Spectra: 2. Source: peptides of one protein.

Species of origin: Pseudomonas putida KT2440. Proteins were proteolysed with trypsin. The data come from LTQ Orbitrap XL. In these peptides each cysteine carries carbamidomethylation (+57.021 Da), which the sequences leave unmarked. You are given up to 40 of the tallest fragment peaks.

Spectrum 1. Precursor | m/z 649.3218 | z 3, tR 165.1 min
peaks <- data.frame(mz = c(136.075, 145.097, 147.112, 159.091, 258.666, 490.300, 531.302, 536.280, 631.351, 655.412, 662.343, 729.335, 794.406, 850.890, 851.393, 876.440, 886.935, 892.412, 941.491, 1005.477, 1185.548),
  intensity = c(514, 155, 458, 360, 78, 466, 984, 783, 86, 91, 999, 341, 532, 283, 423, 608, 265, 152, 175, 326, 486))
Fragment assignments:
147.112: y1+
258.666: y4++
631.351: y5+
794.406: y6+
941.491: y7+
1185.548: y9+
531.302: b4+
662.343: b5+
876.440: b7+
1005.477: b8+
850.890: b13++
136.075: imm(Y)
851.393: b13++ 13C
Possible peptides:
1. RFINMVDEFYDRNVK (prob. 99%)

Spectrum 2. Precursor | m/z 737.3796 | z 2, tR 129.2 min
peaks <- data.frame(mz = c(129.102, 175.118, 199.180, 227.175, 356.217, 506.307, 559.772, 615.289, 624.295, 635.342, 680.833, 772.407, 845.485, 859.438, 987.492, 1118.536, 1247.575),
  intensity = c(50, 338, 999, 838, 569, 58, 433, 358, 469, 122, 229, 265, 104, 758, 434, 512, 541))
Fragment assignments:
175.118: y1+
506.307: y4+
635.342: y5+
772.407: y6+
859.438: y7+
987.492: y8+
1118.536: y9+
559.772: y9++
1247.575: y10+
624.295: y10++
680.833: y11++
227.175: b2+
356.217: b3+
615.289: y10-H2O++
199.180: a2+
Possible peptides:
1. LLEMQSHEFLAR (prob. 99%)

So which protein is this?
Cell division protein ZapE (zapE, Q88NA0).

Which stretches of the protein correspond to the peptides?
RFINMVDEFYDRNVK (306-320), LLEMQSHEFLAR (349-360).

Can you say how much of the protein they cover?
27 of 364 amino acid residues (7%).